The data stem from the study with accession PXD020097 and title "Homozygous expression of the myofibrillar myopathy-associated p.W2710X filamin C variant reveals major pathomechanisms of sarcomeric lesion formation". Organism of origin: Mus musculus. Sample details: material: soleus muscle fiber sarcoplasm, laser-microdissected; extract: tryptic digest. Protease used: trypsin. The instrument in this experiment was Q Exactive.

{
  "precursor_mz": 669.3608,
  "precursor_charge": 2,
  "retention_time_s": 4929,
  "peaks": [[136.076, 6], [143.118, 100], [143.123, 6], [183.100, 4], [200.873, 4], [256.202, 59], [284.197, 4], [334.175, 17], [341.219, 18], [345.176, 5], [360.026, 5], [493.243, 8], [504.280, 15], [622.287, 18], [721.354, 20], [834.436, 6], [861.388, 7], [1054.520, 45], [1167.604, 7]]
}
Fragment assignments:
136.08 → Y immonium
143.12 → a1
256.20 → a2
284.20 → b2
334.18 → internal LGY
341.22 → b3
345.18 → y3-NH3
493.24 → y4
504.28 → b4
622.29 → y5
721.35 → y6
834.44 → y7
1054.52 → y9
1167.60 → y10
Potential peptides:
#1 [+57.0215]-ILGYIVEMQSK (fairly confident, 90%)
Calculated mass: 1336.7061 Da; Mass error: +0.7 ppm; Cleavages seen: 7 of 10; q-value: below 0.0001; From protein: Titin (Ttn, A2ASS6); Position in protein: 23869-23879; Measured neutral mass: 1336.707 Da; Stretches of unproven order: M8-K11